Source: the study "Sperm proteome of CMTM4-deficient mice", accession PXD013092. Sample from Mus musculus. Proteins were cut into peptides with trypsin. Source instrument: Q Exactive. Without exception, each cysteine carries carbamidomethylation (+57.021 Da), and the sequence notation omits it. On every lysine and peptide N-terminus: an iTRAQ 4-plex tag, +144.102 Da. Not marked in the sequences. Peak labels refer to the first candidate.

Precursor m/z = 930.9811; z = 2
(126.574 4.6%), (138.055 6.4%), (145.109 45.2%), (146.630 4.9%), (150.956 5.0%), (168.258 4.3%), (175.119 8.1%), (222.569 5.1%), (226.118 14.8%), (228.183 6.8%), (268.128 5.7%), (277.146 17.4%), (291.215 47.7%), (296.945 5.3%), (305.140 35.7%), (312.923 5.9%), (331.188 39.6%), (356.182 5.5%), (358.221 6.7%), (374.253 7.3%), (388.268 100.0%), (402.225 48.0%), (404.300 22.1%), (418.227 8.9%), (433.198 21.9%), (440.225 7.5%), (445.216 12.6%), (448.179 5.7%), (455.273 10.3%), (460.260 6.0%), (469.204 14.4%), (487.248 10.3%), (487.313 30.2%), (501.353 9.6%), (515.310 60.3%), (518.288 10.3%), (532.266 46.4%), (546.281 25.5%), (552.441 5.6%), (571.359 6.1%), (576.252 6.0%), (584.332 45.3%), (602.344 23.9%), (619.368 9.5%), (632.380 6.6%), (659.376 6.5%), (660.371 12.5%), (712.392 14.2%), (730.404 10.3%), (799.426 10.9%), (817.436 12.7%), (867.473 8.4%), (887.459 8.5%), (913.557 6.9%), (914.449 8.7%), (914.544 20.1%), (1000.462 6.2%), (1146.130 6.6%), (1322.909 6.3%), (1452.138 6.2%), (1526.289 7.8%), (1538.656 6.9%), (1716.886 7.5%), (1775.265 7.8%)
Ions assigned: 388.268 y2, 291.215 y1, 532.266 b3, 145.109 cleaved tag, 305.140 b1, 277.146 a1, 469.204 int PQQD, 730.404 y5-H2O, 501.353 y3, 418.227 b2, 1000.462 b7, 571.359 y4-NH3
First choice: CLNPQQDICSLPK
How sure: 0.99
Alternative assignments: none close
Modifications: only the fixed ones
Elemental formula: C73[13C]6H133N21[15N]2O24S2
Mass error: -0.0 ppm
Matched intensity: 34%
Cleavages seen: 7 of 12
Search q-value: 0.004
Protein match: Eppin (Eppin, Q9DA01)
Precursor neutral mass: 1859.948 Da
Stretches of unproven order: P4-D7, I8-S10